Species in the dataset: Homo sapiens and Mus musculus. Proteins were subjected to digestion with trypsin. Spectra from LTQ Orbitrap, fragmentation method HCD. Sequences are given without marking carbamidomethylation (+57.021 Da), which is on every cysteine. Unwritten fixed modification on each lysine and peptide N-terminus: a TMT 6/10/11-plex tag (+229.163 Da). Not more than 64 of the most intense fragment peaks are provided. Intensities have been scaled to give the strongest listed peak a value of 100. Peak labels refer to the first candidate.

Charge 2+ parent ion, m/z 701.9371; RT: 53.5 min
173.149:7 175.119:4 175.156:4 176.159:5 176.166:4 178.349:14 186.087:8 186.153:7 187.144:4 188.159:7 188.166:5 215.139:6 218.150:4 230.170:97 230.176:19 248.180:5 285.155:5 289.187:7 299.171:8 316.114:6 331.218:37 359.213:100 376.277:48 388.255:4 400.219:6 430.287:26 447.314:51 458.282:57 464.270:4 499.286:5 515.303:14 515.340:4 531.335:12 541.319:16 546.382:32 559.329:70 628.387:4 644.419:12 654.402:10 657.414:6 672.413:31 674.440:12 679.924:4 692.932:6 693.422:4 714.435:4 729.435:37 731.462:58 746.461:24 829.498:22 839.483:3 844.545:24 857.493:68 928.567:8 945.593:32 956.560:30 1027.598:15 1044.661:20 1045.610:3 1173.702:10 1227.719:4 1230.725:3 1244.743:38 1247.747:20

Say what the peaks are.
- y1, 376.277
- y2, 447.314
- y3, 546.382
- y4, 674.440
- y5, 731.462
- y6, 844.545
- y7, 945.593
- y8, 1044.661
- b1, 359.213
- b2, 458.282
- b3, 559.329
- b4, 672.413
- b5, 729.435
- b6, 857.493
- b7, 956.560
- b8, 1027.598
- y4-NH3, 657.414
- y5-NH3, 714.435
- y7-NH3, 928.567
- b3-H2O, 541.319
- b4-H2O, 654.402
- b6-H2O, 839.483
- a1, 331.218
- a2, 430.287
- a3, 531.335
- a4, 644.419
- a6, 829.498
- p-H2O++, 692.932
- p-NH3++, 693.422
- int. GQ, 186.087
- int. TL-CO, 187.144
- int. TL, 215.139
- int. GQV, 285.155
- int. LGQ, 299.171
- int. TLGQ, 400.219
- whole tag, 230.170

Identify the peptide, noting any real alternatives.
{"EVTLGQVAK": "very high, 99%"}

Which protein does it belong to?
Epiplakin (EPPK1, P58107, Homo sapiens), residues 858 to 866.